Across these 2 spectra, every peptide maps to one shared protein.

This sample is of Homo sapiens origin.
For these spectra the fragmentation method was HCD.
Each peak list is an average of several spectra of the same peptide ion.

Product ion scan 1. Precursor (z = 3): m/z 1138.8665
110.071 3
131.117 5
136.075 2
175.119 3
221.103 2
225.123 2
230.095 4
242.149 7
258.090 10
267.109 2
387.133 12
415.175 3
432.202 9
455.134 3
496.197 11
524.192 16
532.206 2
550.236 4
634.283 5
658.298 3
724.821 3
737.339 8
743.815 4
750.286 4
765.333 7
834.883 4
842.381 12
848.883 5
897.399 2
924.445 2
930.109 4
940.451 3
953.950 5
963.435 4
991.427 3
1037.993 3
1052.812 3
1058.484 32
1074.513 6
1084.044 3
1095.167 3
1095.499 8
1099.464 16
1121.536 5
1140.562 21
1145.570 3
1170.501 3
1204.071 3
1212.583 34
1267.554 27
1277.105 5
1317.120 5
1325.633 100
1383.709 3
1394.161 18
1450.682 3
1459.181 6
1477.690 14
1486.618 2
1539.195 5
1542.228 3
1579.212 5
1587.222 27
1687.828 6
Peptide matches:
1. LQPC[+57.0215]EHPEPC[+57.0215]PRPEPIPLPAPC[+57.0215]PSPEPC[+57.0215]R - near certain, 99%
Peak identities:
110.071 3 imm(H)
131.117 5 unknown
136.075 2 unknown
175.119 3 y1
221.103 2 unknown
225.123 2 b2-NH3
230.095 4 int(PC[+57.0215]-CO)
242.149 7 b2
258.090 10 int(PC[+57.0215])
267.109 2 int(EH)
387.133 12 int(PC[+57.0215]E)
415.175 3 y3-NH3
432.202 9 y3
455.134 3 unknown
496.197 11 unknown
524.192 16 int(PC[+57.0215]EH)
532.206 2 unknown
550.236 4 y9²⁺
634.283 5 y11²⁺
658.298 3 y5
724.821 3 unknown
737.339 8 a6
743.815 4 unknown
750.286 4 int(PC[+57.0215]EHPE)
765.333 7 b6
834.883 4 unknown
842.381 12 y7
848.883 5 unknown
897.399 2 unknown
924.445 2 unknown
930.109 4 unknown
940.451 3 unknown
953.950 5 unknown
963.435 4 a8
991.427 3 b8
1037.993 3 unknown
1052.812 3 unknown
1058.484 32 y27³⁺
1074.513 6 b18²⁺
1084.044 3 y19²⁺
1095.167 3 unknown
1095.499 8 unknown
1099.464 16 y9
1121.536 5 unknown
1140.562 21 unknown
1145.570 3 unknown
1170.501 3 y10
1204.071 3 y21-NH3²⁺
1212.583 34 y21²⁺
1267.554 27 y11
1277.105 5 y22²⁺
1317.120 5 y23-NH3²⁺
1325.633 100 y23²⁺
1383.709 3 unknown
1394.161 18 y24²⁺
1450.682 3 unknown
1459.181 6 unknown
1477.690 14 y13
1486.618 2 unknown
1539.195 5 unknown
1542.228 3 unknown
1579.212 5 unknown
1587.222 27 y27²⁺
1687.828 6 y15

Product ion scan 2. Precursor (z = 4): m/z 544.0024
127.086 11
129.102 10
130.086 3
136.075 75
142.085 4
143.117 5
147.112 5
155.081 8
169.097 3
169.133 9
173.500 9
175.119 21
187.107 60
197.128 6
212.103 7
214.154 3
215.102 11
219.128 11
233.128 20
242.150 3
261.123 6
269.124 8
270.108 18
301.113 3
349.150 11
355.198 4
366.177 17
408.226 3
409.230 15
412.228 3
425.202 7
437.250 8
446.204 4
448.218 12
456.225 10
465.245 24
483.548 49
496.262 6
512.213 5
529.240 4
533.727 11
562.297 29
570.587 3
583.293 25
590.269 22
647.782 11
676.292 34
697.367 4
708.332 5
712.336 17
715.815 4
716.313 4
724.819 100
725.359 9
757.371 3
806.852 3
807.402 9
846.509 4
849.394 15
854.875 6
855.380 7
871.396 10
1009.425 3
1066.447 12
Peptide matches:
1. GPNPVPYPGDLGC[+57.0215]HESSPHR - near certain, 98%
Peak identities:
127.086 11 a2
129.102 10 unknown
130.086 3 unknown
136.075 75 imm(Y)
142.085 4 unknown
143.117 5 unknown
147.112 5 unknown
155.081 8 b2
169.097 3 unknown
169.133 9 int(PV-CO)
173.500 9 unknown
175.119 21 y1
187.107 60 unknown
197.128 6 int(PV)
212.103 7 int(PN)
214.154 3 unknown
215.102 11 unknown
219.128 11 unknown
233.128 20 int(PY-CO)
242.150 3 unknown
261.123 6 int(PY)
269.124 8 b3
270.108 18 int(PGD)
301.113 3 unknown
349.150 11 b4-NH3
355.198 4 unknown
366.177 17 b4
408.226 3 int(PNPV)
409.230 15 y3
412.228 3 unknown
425.202 7 y7²⁺
437.250 8 a5
446.204 4 unknown
448.218 12 b5-NH3
456.225 10 unknown
465.245 24 b5
483.548 49 y13³⁺
496.262 6 y4
512.213 5 unknown
529.240 4 unknown
533.727 11 y9²⁺
562.297 29 b6
570.587 3 unknown
583.293 25 y5
590.269 22 y10²⁺
647.782 11 y11²⁺
676.292 34 y12²⁺
697.367 4 a7
708.332 5 b7-NH3
712.336 17 y6
715.815 4 y13-H2O²⁺
716.313 4 y13-H2O²⁺ iso1
724.819 100 y13²⁺
725.359 9 b7
757.371 3 unknown
806.852 3 unknown
807.402 9 unknown
846.509 4 unknown
849.394 15 y7
854.875 6 y15²⁺
855.380 7 y15²⁺ iso1
871.396 10 unknown
1009.425 3 y8
1066.447 12 y9

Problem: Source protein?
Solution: Keratinocyte proline-rich protein (KPRP, Q5T749).

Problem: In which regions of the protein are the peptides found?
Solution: LQPCEHPEPCPRPEPIPLPAPCPSPEPCR (464-492), GPNPVPYPGDLGCHESSPHR (503-522).

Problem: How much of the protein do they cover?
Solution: Coverage 8% (49/579 residues).